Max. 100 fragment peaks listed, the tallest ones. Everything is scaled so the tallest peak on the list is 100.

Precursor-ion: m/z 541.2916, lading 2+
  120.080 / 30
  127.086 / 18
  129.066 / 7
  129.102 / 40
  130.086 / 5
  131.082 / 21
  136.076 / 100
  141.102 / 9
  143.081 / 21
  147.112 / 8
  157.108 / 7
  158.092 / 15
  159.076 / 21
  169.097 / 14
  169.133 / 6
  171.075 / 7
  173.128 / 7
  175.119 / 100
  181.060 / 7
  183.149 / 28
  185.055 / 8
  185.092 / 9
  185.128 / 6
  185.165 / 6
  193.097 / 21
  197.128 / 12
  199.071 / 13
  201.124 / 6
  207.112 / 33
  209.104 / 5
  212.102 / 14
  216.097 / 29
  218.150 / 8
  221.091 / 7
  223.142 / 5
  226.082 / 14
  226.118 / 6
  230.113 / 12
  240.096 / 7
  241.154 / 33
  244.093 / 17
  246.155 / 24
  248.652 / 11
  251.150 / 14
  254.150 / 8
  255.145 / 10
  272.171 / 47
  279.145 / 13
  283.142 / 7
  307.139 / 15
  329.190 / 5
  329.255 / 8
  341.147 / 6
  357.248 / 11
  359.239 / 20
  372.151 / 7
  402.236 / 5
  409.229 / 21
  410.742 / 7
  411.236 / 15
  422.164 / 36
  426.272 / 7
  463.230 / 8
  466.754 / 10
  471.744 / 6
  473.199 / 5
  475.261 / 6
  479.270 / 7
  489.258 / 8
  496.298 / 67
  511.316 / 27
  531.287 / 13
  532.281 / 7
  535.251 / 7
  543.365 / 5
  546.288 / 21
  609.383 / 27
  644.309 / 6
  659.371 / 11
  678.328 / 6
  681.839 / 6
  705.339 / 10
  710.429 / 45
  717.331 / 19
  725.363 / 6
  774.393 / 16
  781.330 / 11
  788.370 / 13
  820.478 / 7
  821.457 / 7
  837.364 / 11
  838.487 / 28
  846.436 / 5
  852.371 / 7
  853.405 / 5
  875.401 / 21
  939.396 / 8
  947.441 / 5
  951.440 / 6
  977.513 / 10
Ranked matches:
1. NEQTIHIAR	0.99
Modifications: none
Theoretical neutral mass: 1080.5676 Da
Precursor mass error: +1.0 ppm
Backbone bonds with an ion: 7 of 8
Source protein: Small-subunit processome Utp12 domain-containing protein (PTSG_13095, F2UPW9)
Position in protein: 330-338
Taxon: Salpingoeca rosetta
Marked peaks:
157.11,y1-H2O
158.09,y1-NH3
175.12,y1
216.10,a2
226.08,b2-H2O
244.09,b2
246.16,y2
248.65,y4++
359.24,y3
372.15,b3
410.74,y7-H2O++
411.24,y7-NH3++
473.20,b4
475.26,y8-H2O++
479.27,y4-NH3
496.30,y4
532.28,precursor-H2O++
609.38,y5
710.43,y6
820.48,y7-H2O
821.46,y7-NH3
838.49,y7

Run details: The sample was digested using trypsin.